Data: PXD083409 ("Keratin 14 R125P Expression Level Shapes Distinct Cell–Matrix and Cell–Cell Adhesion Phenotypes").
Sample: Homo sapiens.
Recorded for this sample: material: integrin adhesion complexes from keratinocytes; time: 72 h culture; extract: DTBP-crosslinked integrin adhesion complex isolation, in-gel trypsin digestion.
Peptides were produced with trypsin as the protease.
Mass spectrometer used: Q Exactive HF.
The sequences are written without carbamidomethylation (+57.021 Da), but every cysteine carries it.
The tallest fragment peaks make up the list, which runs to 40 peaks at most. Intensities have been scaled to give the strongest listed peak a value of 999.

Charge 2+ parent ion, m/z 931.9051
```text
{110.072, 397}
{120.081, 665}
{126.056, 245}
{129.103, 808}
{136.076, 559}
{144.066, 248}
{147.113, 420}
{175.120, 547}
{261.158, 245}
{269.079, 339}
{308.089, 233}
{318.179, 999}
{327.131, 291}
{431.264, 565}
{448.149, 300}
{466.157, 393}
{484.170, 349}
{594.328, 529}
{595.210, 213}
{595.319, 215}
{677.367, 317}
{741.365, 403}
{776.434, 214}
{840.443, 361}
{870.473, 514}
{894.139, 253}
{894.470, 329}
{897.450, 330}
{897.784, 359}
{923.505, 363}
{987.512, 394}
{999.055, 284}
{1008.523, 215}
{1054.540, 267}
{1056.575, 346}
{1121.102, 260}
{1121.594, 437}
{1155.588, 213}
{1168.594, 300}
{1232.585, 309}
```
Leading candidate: (+43.01)-ENGGTENMFVM(+15.99)YLGNK - medium
Observed mass: 1861.796 Da
Ions assigned: 147.113 is y1; 261.158 is y2; 318.179 is y3; 431.264 is y4; 594.328 is y5; 741.365 is y6; 840.443 is y7; 987.512 is y8; 1232.585 is y10; 129.103 is y1-H2O; 677.367 is y6-CH4SO; 776.434 is y7-CH4SO; 923.505 is y8-CH4SO; 1054.540 is y9-CH4SO; 1168.594 is y10-CH4SO; 120.081 is F immonium; 136.076 is Y immonium